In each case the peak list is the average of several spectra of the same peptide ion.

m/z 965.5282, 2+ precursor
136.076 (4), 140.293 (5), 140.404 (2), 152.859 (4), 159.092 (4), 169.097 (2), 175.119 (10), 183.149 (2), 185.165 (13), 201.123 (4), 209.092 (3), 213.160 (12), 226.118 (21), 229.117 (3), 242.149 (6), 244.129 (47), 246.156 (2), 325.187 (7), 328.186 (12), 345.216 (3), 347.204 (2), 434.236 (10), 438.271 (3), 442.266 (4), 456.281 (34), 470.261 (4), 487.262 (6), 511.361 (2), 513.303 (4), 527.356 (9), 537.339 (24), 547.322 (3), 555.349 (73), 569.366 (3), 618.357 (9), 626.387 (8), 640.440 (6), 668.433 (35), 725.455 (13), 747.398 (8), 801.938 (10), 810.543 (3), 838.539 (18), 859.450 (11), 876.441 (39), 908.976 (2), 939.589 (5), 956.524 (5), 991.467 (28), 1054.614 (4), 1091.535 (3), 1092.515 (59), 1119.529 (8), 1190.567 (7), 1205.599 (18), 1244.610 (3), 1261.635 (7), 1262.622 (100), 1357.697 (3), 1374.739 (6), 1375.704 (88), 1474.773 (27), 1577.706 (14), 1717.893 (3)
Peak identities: y12 (1262.622); y13 (1375.704); b5 (555.349); y10 (1092.515); int. DK (244.129); y8 (876.441); b6 (668.433); b4 (456.281); y9 (991.467); y14 (1474.773); b5-H2O (537.339); b8 (838.539); y11 (1205.599); a2 (185.165); b7 (725.455); b2 (213.160); b3 (328.186); y16++ (859.450); y1 (175.119); y4 (434.236); y15++ (801.938); a5 (527.356); y6 (618.357); y7 (747.398); a6 (640.440); prec-H2O++ (956.524); b9 (939.589); int. VDKV (442.266); int. IS (201.123); b10 (1054.614); a8 (810.543); b4-H2O (438.271); y5 (547.322); y12-H2O (1244.610); y16 (1717.893); y13-H2O (1357.697); y2 (246.156); y3 (347.204)
Likeliest peptide: LVDKVIGITN[Deamidated]EEAISTAR
Confidence in the match: almost certain
Theoretical neutral mass: 1929.0419 Da
Share of listed intensity explained: 84%
Bonds covered: 16 of 17
From protein: Cysteine synthase A (cysK, P0ABK5)
Protein's organism: Escherichia coli
Residues the ladder does not order: L1-V2

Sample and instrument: This one is from Escherichia coli. Fragmentation used: HCD.